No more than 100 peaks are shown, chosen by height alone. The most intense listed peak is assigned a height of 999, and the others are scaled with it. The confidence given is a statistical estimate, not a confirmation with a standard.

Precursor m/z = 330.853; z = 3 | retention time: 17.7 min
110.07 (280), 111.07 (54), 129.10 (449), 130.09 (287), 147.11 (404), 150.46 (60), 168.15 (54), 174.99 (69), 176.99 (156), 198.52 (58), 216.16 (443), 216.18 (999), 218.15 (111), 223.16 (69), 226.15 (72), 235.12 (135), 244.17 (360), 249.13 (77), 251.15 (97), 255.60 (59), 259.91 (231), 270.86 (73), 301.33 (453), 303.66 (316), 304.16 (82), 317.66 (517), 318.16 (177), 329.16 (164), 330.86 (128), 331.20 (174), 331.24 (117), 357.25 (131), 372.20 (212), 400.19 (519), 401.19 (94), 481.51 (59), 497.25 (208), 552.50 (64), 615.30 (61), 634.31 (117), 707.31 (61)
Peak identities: b4 400.19, b6^2 317.66, y1-18 129.10, y1 147.11, y2 244.17, y1-17 130.09, imm. H 110.07, a4 372.20, b5 497.25, b6^2 13C 318.16, b3 329.16, PH internal 235.12, y3 357.25, precursor^3 330.86, b6 634.31, HL internal 251.15, b5^2 249.13, y2-18 226.15, HL-28 internal 223.16, imm. H 13C 111.07
Proposed peptide: RN(deam)GAPHLPK (prob. 0.98)
Modifications: deamidation on N2; Elemental formula: C43H71N15O12; Calculated mass: 989.5407 Da; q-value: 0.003; Species: Mus musculus

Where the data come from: This one is from Mus musculus. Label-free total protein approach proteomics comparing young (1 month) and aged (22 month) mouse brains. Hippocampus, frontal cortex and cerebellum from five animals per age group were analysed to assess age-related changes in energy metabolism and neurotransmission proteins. Recorded for this sample: strain: C57BL/10J; extract: SDS lysate, MED FASP LysC and trypsin digest. Enzyme: trypsin. Peptides were fragmented with HCD and the spectra were recorded on Q Exactive HF.